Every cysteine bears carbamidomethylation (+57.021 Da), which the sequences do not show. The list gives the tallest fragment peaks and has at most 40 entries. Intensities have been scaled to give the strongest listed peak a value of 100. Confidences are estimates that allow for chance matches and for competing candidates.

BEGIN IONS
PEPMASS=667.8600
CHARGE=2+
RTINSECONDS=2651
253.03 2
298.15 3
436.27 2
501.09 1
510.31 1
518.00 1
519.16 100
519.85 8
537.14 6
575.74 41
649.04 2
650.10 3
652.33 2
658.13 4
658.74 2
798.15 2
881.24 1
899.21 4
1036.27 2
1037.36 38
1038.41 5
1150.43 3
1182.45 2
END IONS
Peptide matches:
1. AILPCQDTPSVK[+6.0201] - 0.99
Explained intensity: 85% | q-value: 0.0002
Peak annotations: 298.15 = b3; 436.27 = y4; 519.16 = y9^2+; 575.74 = y10^2+; 881.24 = b8-H2O; 899.21 = b8; 1037.36 = y9; 1038.41 = y9 13C; 1150.43 = y10; 1182.45 = b11

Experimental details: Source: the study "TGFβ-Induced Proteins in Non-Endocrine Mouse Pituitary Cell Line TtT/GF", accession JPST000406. The sample was taken from Mus musculus. The sample: strain: TtT/GF; material: cultured cells; silac mix: vehicle (light) and SB431542 TGFβ receptor I inhibitor (heavy); fraction: fraction 13. Cleavage enzyme: trypsin. MS used: LTQ Orbitrap. Fragment tolerance: 0.5 m/z.